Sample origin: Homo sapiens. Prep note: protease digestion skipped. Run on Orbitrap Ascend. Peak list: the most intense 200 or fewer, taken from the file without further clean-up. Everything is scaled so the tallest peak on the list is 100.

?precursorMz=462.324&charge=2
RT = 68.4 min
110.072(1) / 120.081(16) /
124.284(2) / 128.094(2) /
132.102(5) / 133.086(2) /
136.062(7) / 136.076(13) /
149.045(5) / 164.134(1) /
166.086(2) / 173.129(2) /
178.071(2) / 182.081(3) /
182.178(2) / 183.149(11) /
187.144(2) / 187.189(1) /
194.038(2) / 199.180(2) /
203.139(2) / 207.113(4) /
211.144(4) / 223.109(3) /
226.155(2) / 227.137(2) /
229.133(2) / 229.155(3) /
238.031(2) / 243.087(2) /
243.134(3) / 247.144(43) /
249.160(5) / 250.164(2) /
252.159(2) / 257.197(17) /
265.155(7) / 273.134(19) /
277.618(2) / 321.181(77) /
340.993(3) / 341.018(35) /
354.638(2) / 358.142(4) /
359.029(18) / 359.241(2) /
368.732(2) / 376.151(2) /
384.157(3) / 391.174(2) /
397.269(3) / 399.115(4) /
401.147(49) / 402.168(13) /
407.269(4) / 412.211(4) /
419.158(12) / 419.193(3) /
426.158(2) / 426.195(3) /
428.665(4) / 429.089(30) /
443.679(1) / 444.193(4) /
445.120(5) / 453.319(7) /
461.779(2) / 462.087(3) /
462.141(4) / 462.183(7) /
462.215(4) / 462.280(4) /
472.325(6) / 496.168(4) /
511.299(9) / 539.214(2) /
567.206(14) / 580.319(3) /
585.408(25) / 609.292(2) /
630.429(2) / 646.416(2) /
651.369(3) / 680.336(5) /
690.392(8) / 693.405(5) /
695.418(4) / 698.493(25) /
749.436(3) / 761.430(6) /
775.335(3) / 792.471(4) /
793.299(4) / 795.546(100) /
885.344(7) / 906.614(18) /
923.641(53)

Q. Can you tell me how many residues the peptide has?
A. The peptide is 8 residues long.

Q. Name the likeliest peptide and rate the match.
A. KPIILRAL
Posterior probability: 0.98

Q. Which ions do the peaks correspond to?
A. 132.102 y1, 203.139 y2, 359.241 y3, 472.325 y4, 585.408 y5, 698.493 y6, 795.546 y7, 226.155 b2, 453.319 precursor-H2O++, 923.641 precursor

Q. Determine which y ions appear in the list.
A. y1, y2, y3, y4, y5, y6 and y7.

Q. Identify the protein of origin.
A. Desmoplakin (DSP, P15924), residues 459 to 466.

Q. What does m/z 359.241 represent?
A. The peak at m/z 359.241 comes from y3, that is, the last 3 residues (RAL), charge 1+.